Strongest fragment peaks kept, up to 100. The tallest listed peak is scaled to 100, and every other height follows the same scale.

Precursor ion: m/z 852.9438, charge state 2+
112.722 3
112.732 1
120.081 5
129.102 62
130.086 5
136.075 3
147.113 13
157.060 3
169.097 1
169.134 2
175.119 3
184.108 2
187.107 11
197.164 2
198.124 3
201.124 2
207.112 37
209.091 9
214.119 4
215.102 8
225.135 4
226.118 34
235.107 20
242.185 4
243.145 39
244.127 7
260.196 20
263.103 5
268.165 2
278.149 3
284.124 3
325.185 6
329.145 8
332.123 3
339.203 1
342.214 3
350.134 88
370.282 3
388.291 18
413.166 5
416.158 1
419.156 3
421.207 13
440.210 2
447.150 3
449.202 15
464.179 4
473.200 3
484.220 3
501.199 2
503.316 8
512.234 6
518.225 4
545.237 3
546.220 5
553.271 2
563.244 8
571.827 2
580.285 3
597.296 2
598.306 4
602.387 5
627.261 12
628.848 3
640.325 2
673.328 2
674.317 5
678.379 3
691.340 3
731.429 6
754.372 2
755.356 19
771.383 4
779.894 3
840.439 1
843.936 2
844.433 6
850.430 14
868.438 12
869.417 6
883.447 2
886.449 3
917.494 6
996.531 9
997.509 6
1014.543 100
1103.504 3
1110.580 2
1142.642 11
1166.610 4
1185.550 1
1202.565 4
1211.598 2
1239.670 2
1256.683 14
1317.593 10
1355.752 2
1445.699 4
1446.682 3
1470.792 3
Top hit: SFDVNKPGEEVDKLK, 99%
PTMs: none; Theoretical neutral mass: 1703.8730 Da; Precursor mass error: +0.0 ppm; Share of listed intensity explained: 77%; Backbone bonds with an ion: 12 of 14; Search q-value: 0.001
Ion assignments: {"y9": 1014.543, "b3": 350.134, "y1-H2O": 129.102, "int. NK": 243.145, "a2": 207.112, "y2": 260.196, "b2": 235.107, "y3": 388.291, "b4": 449.202, "y11": 1256.683, "a4": 421.207, "y1": 147.113, "int. PGEEVD": 627.261, "int. DV-CO": 187.107, "y10": 1142.642, "b12": 1317.593, "y9-H2O": 996.531, "int. DV": 215.102, "int. DVN": 329.145, "b5": 563.244, "y4": 503.316, "int. DK": 244.127, "prec-NH3++": 844.433, "y6": 731.429, "int. PGEEV": 512.234, "y8": 917.494, "y9-NH3": 997.509, "y1-NH3": 130.086, "b5-NH3": 546.220, "int. PGEE": 413.166, "int. FD": 263.103, "y5": 602.387, "immonium F": 120.081, "b6-NH3": 674.317, "y2-H2O": 242.185, "b13": 1445.699, "b11": 1202.565, "int. VN": 214.119, "y3-H2O": 370.282, "b10": 1103.504, "int. PGE": 284.124, "b5-H2O": 545.237, "y12++": 678.379, "b3-H2O": 332.123, "y11++": 628.848, "b6": 691.340, "b14++": 779.894, "int. VNK": 342.214, "y13": 1470.792, "y10++": 571.827, "y12": 1355.752, "b6-H2O": 673.328, "prec-H2O++": 843.936, "y11-NH3": 1239.670, "b11-NH3": 1185.550}

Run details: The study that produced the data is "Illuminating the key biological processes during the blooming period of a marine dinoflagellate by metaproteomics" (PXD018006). In terms of species, the sample is from Prorocentrum donghaiense. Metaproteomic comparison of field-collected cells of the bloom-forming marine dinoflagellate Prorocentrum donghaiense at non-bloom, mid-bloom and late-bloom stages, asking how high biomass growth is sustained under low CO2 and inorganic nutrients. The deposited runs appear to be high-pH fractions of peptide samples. Protease: trypsin. Data were collected with HCD fragmentation on Q Exactive HF.